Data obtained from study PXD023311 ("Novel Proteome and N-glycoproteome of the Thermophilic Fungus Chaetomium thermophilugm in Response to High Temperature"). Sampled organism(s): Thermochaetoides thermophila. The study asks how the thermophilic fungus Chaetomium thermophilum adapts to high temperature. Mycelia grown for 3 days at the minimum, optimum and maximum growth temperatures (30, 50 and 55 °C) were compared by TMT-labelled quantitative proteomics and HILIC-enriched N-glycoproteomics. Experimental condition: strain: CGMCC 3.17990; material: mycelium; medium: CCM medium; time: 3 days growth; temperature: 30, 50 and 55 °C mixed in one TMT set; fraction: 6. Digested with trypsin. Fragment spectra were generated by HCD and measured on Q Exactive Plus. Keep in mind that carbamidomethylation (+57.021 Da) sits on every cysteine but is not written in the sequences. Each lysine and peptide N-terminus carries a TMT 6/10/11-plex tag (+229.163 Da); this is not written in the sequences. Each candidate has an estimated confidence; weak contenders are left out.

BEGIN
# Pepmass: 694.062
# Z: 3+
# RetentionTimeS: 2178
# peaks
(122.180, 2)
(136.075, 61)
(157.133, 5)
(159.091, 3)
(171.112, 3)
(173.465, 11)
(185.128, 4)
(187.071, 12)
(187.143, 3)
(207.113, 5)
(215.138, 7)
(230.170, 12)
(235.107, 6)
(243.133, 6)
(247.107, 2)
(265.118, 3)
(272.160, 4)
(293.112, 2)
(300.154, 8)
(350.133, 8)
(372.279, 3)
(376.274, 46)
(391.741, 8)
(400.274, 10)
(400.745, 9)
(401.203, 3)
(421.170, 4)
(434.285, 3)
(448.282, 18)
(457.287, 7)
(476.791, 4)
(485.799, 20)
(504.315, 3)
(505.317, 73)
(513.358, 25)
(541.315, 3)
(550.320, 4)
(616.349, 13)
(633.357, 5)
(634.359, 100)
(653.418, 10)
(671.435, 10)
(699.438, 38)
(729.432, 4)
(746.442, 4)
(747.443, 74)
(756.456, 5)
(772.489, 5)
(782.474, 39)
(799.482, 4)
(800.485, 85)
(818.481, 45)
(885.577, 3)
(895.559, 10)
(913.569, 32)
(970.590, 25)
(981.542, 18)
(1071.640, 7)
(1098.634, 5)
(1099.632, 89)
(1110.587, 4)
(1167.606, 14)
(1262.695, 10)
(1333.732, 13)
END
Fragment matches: y1 at 376.274, y2 at 505.317, y3 at 634.359, y4 at 747.443, y5 at 818.481, y6 at 981.542, y7 at 1110.587, y8 at 1167.606, b2 at 400.274, b3 at 513.358, b4 at 699.438, b5 at 800.485, b6 at 913.569, b7 at 970.590, b8 at 1099.632, b9 at 1262.695, b10 at 1333.732, y3-H2O at 616.349, y4-H2O at 729.432, b5-H2O at 782.474, b6-H2O at 895.559, a2 at 372.279, a5 at 772.489, a6 at 885.577, a8 at 1071.640, int AL-CO at 157.133, int IG at 171.112, int AL at 185.128, int GE at 187.071, int TI-CO at 187.143, int YA-CO at 207.113, int TI at 215.138, int YA at 235.107, int LE at 243.133, int EY-CO at 265.118, int TIG at 272.160, int EY at 293.112, int IGE at 300.154, int GEY at 350.133, int TIGE at 401.203, int GEYA at 421.170, imm Y at 136.075, imm W at 159.091, tag ion at 230.170
Peptide call: GILWTIGEYALEEK, 99%
Modifications: only the fixed ones | Molecular formula: C92[13C]8H156N18[15N]2O27 | Calculated mass: 2079.1658 Da | Intensity explained: 87% | Bond coverage: 12 of 13 | Source protein: Coatomer subunit beta (CTHT_0034860, G0S6G7) | Protein positions: 453-466 | Protein's organism: Chaetomium thermophilum | Stretches of unproven order: G1-I2